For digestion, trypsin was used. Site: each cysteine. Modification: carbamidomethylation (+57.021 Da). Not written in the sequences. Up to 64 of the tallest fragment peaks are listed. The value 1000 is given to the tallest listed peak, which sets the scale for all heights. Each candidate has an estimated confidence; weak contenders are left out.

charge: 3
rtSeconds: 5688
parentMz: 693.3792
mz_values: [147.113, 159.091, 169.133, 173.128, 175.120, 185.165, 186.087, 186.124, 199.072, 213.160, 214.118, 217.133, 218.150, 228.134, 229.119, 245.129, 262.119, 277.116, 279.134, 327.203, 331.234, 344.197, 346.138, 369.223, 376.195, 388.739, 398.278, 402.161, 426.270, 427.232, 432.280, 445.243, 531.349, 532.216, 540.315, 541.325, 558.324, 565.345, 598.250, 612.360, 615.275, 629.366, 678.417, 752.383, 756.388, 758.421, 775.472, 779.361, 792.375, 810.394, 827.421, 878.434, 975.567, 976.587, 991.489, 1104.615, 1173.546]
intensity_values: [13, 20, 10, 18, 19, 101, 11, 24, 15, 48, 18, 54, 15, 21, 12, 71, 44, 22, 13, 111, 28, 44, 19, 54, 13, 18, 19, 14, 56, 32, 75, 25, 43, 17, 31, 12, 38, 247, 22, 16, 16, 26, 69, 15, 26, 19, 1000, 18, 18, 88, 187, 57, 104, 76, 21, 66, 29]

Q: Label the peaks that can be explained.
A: 147.113 -> y1, 218.150 -> y2, 331.234 -> y3, 432.280 -> y4, 531.349 -> y5, 678.417 -> y6, 775.472 -> y7, 213.160 -> b2, 327.203 -> b3, 426.270 -> b4, 756.388 -> b7, 827.421 -> b8, 810.394 -> b8-NH3, 1173.546 -> b11-NH3, 185.165 -> a2, 398.278 -> a4, 186.087 -> int NA, 186.124 -> int NV-CO, 214.118 -> int NV, 217.133 -> int PF-CO, 228.134 -> int LN, 245.129 -> int PF, 277.116 -> int FE, 344.197 -> int PFV, 402.161 -> int SENA, 445.243 -> int SLPF, 558.324 -> int PFVTL, 629.366 -> int PFVTLA

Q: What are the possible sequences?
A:
- VLNVSENAFESLPFVTLAK, firm, 99%